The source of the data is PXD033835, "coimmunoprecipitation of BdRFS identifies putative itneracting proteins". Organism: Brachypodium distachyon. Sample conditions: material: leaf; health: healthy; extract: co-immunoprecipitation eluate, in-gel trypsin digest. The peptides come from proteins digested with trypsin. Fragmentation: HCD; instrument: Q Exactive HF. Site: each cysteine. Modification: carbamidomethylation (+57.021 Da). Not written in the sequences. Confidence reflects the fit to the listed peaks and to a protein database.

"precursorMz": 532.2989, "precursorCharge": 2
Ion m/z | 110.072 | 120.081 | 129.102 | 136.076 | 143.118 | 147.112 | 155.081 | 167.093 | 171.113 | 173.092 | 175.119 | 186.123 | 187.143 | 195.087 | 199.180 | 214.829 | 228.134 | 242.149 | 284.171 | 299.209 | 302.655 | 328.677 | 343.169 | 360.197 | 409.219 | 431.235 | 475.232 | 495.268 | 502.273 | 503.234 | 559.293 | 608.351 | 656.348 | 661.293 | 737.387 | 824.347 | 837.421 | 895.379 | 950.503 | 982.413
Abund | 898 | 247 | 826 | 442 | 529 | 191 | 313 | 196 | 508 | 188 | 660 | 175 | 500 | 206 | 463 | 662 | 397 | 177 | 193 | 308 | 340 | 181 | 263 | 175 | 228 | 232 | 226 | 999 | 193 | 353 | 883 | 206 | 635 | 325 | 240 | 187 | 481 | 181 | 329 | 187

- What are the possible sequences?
  IGGVEIPNHK
Posterior probability: 0.99

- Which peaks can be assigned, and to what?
  110.072 -> imm. H, 129.102 -> y1-H2O, 143.118 -> a2, 147.112 -> y1, 171.113 -> b2, 228.134 -> b3, 284.171 -> y2, 360.197 -> y6-H2O^2, 495.268 -> y4, 608.351 -> y5, 737.387 -> y6, 950.503 -> y9

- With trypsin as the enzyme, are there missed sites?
  Zero missed sites.

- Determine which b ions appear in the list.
  b2 and b3.